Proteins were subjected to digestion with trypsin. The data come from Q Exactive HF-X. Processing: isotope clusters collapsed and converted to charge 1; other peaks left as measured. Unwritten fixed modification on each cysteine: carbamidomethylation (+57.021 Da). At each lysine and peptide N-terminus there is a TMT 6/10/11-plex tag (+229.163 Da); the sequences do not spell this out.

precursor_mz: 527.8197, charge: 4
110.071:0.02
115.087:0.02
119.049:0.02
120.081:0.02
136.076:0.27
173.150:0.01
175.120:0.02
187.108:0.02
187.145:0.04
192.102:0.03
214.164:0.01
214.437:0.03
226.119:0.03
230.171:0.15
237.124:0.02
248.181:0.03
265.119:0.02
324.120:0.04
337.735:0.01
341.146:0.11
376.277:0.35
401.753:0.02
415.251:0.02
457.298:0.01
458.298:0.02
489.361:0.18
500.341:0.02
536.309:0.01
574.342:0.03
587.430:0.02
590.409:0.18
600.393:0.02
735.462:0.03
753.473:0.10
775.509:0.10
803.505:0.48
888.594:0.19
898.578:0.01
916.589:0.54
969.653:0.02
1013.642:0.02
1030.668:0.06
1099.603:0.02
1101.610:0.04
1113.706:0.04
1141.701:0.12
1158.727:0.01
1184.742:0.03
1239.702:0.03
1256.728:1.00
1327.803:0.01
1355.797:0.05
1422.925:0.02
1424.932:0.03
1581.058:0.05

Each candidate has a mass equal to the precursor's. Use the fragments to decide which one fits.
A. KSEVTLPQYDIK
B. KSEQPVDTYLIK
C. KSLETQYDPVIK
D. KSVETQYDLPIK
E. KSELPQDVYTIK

Answer: E (KSELPQDVYTIK). The b and y ions that match come to 5 for A, 5 for B, 5 for C, 4 for D and 12 for E.

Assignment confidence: near certain, 99%
Peak assignments: 136.076 [imm(Y)], 226.119 [internal PQ], 230.171 [tag ion], 237.124 [internal YT-CO], 265.119 [internal YT], 337.735 [b2²⁺], 341.146 [internal PQD], 376.277 [y1], 489.361 [y2], 587.430 [b1], 590.409 [y3], 735.462 [y4-H2O], 753.473 [y4], 775.509 [a3], 803.505 [b3], 888.594 [a4], 898.578 [b4-H2O], 916.589 [b4], 1013.642 [b5], 1113.706 [a6], 1141.701 [b6], 1239.702 [b7-NH3], 1256.728 [b7], 1327.803 [a8], 1355.797 [b8]